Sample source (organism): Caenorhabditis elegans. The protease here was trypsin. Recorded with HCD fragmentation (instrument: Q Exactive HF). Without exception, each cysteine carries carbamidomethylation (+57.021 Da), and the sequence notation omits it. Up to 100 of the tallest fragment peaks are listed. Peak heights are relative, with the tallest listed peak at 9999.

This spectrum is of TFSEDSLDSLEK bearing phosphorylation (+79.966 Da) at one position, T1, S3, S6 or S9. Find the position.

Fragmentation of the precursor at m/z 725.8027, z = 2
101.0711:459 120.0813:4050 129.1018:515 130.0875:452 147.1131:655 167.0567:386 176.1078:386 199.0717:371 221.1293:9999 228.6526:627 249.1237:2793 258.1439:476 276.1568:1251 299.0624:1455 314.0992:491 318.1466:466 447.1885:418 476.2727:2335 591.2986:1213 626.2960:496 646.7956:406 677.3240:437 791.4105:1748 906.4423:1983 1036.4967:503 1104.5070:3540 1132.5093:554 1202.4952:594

The site turns out to be S3: TFS[+79.9663]EDSLDSLEK. Putting the modification on S3 matches b2 at 249.1237 and y10 at 1202.4952; putting it on T1 does not. Ion(s) y7 at 791.4105 and y8 at 906.4423: match for S3, no match for S6. Ion evidence (y4 at 476.2727, y7 at 791.4105 and y8 at 906.4423) fits S3, not S9.

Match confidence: 0.99
Peak identities:
a2: 221.1293
Imm-F: 120.0813
y10-H3PO4: 1104.5070
b2: 249.1237
y4: 476.2727
y8: 906.4423
y7: 791.4105
y2: 276.1568
y5: 591.2986
y1: 147.1131
y10: 1202.4952
y1-H2O: 129.1018
y11-H3PO4^2: 626.2960
y2-H2O: 258.1439
b3-H3PO4: 318.1466
y1-NH3: 130.0875
b4-H3PO4: 447.1885